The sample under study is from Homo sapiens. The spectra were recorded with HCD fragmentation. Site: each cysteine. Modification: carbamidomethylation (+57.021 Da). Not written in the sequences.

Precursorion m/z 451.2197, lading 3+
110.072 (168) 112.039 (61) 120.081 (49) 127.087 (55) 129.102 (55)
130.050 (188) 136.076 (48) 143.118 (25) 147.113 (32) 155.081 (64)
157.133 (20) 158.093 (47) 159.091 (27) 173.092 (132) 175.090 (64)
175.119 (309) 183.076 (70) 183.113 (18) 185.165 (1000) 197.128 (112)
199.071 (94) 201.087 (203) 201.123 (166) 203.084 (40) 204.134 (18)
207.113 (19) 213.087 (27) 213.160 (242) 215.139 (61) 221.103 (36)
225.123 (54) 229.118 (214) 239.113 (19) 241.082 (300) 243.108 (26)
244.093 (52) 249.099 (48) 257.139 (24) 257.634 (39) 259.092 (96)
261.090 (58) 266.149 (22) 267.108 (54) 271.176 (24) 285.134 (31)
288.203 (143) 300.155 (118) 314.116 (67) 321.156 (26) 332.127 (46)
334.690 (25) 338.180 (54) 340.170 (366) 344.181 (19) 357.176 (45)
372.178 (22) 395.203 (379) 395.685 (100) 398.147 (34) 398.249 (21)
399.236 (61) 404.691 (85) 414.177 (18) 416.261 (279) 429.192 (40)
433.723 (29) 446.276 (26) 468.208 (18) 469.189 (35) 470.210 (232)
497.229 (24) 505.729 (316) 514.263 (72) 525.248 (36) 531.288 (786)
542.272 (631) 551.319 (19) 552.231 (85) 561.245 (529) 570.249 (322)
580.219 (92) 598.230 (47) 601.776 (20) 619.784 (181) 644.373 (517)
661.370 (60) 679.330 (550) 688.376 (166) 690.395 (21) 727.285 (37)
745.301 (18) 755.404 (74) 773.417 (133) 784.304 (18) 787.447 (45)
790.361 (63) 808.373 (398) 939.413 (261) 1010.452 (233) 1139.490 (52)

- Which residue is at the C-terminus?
  Arginine, i.e. R.

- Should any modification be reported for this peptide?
  No.

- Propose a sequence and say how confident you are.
  1) IVEAMEHFGYR: confident

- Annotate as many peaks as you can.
  185.165: a2; 542.272: y4; 679.330: y5; 561.245: y9-H2O²⁺; 808.373: y6; 395.203: y3; 340.170: y5²⁺; 570.249: y9²⁺; 505.729: y8²⁺; 175.119: y1; 939.413: y7; 213.160: b2; 1010.452: y8; 470.210: y7²⁺; 229.118: internal VE; 201.087: internal EA; 619.784: y10²⁺; 110.072: imm. H; 201.123: internal VE-CO; 173.092: internal EA-CO; 300.155: internal VEA; 395.685: y6-H2O²⁺; 404.691: y6²⁺; 183.076: internal EA-H2O; 314.116: internal EAM-H2O; 175.090: internal AM-CO; 790.361: y6-H2O; 261.090: internal ME; 267.108: internal EH; 338.180: y2; 1139.490: y9; 120.081: imm. F; 249.099: internal EH-H2O; 136.076: imm. Y; 158.093: y1-NH3; 332.127: internal EAM; 203.084: internal AM; 525.248: y4-NH3; 469.189: internal AMEH; 398.147: internal MEH; 285.134: internal HF; 321.156: y2-NH3; 257.139: internal HF-CO; 239.113: internal EH-CO; 414.177: internal EHF

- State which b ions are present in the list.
  b2.

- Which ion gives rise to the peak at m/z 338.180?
  That's y2 at m/z 338.180, in other words the last 2 residues (YR), charge 1+.